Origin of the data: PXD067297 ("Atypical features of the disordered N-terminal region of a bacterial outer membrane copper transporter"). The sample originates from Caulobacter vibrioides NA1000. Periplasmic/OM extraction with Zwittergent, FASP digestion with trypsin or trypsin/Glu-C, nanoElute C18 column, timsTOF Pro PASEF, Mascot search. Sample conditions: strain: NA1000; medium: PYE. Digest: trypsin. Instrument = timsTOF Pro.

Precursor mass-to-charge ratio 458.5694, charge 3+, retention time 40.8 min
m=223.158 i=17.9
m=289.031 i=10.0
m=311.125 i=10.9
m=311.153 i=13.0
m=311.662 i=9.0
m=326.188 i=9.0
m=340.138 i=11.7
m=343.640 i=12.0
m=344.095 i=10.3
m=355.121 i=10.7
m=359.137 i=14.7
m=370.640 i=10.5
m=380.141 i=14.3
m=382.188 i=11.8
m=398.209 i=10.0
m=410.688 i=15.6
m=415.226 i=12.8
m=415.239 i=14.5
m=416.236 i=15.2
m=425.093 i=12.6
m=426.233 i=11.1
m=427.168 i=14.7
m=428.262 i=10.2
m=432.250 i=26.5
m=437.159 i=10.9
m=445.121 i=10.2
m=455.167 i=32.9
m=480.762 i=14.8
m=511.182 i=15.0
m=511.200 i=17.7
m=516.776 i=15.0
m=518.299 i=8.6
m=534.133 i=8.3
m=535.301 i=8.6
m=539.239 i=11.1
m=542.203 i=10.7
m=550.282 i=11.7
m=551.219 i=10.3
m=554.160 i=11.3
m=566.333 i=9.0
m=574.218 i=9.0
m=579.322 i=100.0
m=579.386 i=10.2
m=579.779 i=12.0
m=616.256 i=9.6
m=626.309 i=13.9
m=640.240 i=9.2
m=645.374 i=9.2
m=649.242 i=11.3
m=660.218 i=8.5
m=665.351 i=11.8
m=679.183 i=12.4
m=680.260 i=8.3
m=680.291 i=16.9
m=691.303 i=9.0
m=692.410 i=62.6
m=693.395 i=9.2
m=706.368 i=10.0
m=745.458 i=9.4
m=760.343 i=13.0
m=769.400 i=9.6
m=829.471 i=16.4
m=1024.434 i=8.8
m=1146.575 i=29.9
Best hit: NIDAMHLFGVTR (99%)
PTMs: none; Formula: C60H96N18O17S; Share of listed intensity explained: 27%; Bonds covered: 5 of 11; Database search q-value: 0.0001; Source protein: Methyltransferase (CCNA_00227, A0A0H3C429); Species: Caulobacter vibrioides; Precursor neutral mass: 1372.686 Da; Cleavage: one end was not made by the enzyme; Order not fixed by the main ion series: N1-I2, D3-A4, F8-R12
Matched peaks:
579.322 → y5
692.410 → y6 +L
829.471 → y7 +H
415.239 → y7 2+
480.762 → y8 2+ +M
1146.575 → y10 +DA
415.226 → y4-NH3